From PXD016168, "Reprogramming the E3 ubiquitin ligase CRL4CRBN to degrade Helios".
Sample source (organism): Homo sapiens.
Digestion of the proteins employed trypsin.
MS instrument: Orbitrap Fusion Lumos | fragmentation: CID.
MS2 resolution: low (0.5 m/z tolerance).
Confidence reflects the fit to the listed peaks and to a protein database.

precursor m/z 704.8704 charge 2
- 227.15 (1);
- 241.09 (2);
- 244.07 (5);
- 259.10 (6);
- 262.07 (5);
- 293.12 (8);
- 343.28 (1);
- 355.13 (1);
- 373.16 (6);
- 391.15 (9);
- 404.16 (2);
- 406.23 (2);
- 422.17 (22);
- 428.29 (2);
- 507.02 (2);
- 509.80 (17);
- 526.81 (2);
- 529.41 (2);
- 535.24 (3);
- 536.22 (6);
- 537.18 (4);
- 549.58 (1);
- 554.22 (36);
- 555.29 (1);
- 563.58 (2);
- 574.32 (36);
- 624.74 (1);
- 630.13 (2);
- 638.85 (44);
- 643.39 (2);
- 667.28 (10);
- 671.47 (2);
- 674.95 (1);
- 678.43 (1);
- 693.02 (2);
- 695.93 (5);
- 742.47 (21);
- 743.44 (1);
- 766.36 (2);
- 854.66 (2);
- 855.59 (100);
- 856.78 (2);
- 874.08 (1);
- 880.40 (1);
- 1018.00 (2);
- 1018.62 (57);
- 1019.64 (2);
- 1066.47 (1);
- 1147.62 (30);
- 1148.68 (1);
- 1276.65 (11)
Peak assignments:
- y2-H2O, 244.07
- y2, 262.07
- b1, 343.28
- y3-H2O, 373.16
- y3, 391.15
- y4-H2O, 536.22
- y4, 554.22
- y4 13C, 555.29
- b3, 643.39
- y5, 667.28
- precursor-H2O^2+, 695.93
- b4, 742.47
- b4 13C, 743.44
- b5, 855.59
- b5 13C, 856.78
- b6, 1018.62
- b6 13C, 1019.64
- b7, 1147.62
- b7 13C, 1148.68
- b8, 1276.65
Shortlist:
  (tmt)-IWNVIYEEN (firm)
Formula: C63[13C]4H98N13[15N]O19
Matched intensity: 64%
Cleavages seen: 7 of 8
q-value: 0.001
From protein: ERO1-like protein alpha (ERO1A, Q96HE7)
Protein positions: 199-207
Protein's organism: Homo sapiens
Order not shown by the fragments: W2-N3